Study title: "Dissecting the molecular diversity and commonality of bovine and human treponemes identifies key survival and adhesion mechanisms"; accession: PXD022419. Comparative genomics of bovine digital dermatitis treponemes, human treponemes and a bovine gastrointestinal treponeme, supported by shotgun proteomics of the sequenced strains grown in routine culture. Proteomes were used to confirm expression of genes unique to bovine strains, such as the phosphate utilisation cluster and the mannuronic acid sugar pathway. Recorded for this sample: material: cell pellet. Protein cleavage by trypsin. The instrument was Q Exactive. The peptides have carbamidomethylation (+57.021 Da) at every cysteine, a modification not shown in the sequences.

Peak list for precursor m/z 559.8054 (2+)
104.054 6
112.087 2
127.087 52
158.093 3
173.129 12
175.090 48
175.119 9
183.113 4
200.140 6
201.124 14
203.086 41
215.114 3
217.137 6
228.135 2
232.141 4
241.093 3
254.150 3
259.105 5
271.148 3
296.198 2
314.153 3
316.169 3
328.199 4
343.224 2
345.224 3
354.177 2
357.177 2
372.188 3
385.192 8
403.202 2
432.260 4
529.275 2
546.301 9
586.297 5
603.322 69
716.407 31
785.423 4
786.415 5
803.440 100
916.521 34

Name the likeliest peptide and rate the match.
AMISIGNSLGR - 0.99

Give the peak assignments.
104.05 [immonium M], 112.09 [immonium R-NH3], 158.09 [y1-NH3+], 173.13 [int. IS-CO], 175.09 [a2+], 175.12 [y1+], 183.11 [int. IS-H2O], 201.12 [int. IS], 203.09 [b2+], 215.11 [y2-NH3+], 232.14 [y2+], 241.09 [int. GNS-H2O], 259.11 [int. GNS], 316.17 [b3+], 328.20 [y3-NH3+], 345.22 [y3+], 372.19 [int. SIGN], 385.19 [b4-H2O+], 403.20 [b4+], 432.26 [y4+], 529.28 [y5-NH3+], 546.30 [y5+], 586.30 [y6-NH3+], 603.32 [y6+], 716.41 [y7+], 785.42 [y8-H2O+], 786.42 [y8-NH3+], 803.44 [y8+], 916.52 [y9+]

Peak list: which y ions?
y1, y2, y3, y4, y5, y6, y7, y8 and y9.

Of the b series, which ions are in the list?
b2, b3 and b4.